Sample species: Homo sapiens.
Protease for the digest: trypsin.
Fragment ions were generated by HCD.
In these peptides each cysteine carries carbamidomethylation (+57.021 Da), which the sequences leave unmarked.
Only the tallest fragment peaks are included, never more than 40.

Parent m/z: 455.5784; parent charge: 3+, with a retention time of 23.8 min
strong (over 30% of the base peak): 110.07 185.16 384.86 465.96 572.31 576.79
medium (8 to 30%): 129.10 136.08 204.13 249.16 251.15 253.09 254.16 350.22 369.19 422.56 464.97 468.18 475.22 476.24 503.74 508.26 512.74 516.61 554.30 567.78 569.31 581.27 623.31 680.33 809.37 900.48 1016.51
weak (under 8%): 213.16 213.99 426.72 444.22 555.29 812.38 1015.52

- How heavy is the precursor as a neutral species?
  1363.713 Da. Working: subtract the proton mass 1.00728 from the m/z, then multiply by 3.

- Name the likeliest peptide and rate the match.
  {"VLHDSQIPRN(deam)GK": "secure"}

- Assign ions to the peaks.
  immonium H (110.07), y1-18 (129.10), a2 (185.16), y2 (204.13), b2 (213.16), int. LH (251.15), int. HD (253.09), int. PR (254.16), b3 (350.22), int. PRN(deam) (369.19), y10^3+ (384.86), y11^3+ (422.56), int. HDSQ (468.18), y9^2+ (508.26), y5-17 (555.29), y10-18^2+ (567.78), y5 (572.31), y10^2+ (576.79), b6 (680.33), y8 (900.48), y9 (1015.52)